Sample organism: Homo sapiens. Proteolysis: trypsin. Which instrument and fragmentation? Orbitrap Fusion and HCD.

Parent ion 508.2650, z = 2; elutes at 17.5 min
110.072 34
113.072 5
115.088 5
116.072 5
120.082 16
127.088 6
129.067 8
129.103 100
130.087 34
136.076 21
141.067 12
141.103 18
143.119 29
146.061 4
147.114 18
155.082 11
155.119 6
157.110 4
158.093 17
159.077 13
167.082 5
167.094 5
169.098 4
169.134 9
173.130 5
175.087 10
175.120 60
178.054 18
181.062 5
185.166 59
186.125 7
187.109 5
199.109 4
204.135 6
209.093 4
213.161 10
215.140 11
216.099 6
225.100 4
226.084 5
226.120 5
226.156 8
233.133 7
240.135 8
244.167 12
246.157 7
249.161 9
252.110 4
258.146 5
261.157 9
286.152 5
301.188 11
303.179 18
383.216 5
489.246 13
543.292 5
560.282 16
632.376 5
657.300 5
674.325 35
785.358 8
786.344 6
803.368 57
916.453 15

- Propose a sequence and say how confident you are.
  VLENAE(+57.02)GAR
Posterior probability: 0.90
Also possible: nothing close

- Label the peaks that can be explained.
  157.110: y1-H2O; 158.093: y1-NH3; 175.120: y1; 185.166: a2; 213.161: b2; 246.157: y2; 286.152: y3-NH3; 303.179: y3; 489.246: y4; 560.282: y5; 657.300: y6-NH3; 674.325: y6; 785.358: y7-H2O; 786.344: y7-NH3; 803.368: y7; 916.453: y8

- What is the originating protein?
  Stress-70 protein, mitochondrial (HSPA9, P38646), residues 77 to 85.

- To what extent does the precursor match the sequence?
  m/z (calc) = 508.2620; error = +5.9 ppm.

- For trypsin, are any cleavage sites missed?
  No site was missed.